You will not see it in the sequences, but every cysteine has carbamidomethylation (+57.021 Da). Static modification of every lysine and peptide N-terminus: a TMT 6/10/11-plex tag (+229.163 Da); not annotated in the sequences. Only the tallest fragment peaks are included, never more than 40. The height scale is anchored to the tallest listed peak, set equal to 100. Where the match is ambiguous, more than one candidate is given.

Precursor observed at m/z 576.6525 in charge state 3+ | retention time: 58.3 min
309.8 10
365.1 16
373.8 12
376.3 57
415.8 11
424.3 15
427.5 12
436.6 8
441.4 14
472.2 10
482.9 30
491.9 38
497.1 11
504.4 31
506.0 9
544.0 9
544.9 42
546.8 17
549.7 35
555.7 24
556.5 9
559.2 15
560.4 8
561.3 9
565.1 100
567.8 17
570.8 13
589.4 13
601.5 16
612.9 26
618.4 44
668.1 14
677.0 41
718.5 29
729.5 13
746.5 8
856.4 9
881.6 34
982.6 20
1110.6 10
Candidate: M(ox)LVEYTQNQK, 0.99
Matched intensity: 56%
Bonds covered: 7 of 9
Protein match: Regulation of nuclear pre-mRNA domain-containing protein 1B (RPRD1B, Q9NQG5)
Measured neutral mass: 1726.936 Da
Order not fixed by the main ion series: M1-V3
Peaks accounted for:
309.8 10 y3^2+
365.1 16 unassigned
373.8 12 y4^2+
376.3 57 y1
415.8 11 unassigned
424.3 15 y5^2+
427.5 12 unassigned
436.6 8 unassigned
441.4 14 b5^2+
472.2 10 unassigned
482.9 30 b6-H2O^2+
491.9 38 b6^2+
497.1 11 unassigned
504.4 31 y2
506.0 9 y6^2+
544.0 9 unassigned
544.9 42 unassigned
546.8 17 b7-H2O^2+
549.7 35 unassigned
555.7 24 b7^2+
556.5 9 unassigned
559.2 15 unassigned
560.4 8 unassigned
561.3 9 unassigned
565.1 100 unassigned
567.8 17 unassigned
570.8 13 unassigned
589.4 13 b3
601.5 16 y3-NH3
612.9 26 b8^2+
618.4 44 y3
668.1 14 b9-H2O^2+ or y9-NH3^2+
677.0 41 unassigned
718.5 29 b4
729.5 13 y4-NH3
746.5 8 y4
856.4 9 unassigned
881.6 34 b5
982.6 20 b6
1110.6 10 b7

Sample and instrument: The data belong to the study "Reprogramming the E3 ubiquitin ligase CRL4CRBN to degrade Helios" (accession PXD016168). Species: Homo sapiens. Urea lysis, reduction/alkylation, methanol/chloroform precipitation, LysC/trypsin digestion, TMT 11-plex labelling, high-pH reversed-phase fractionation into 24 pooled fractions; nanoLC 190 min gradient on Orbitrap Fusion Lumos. Conditions of this sample: run type: fraction series; strain: Jurkat; material: cells; health: T-cell acute lymphoblastic leukemia cell line; time: 4 hours; tmt channels: vehicle (DMSO) x3, ALV1 1 µM, ALV2 1 µM; fraction: 14. The digest was prepared with trypsin. Data were collected with CID fragmentation on Orbitrap Fusion Lumos. Fragment tolerance: 0.5 m/z.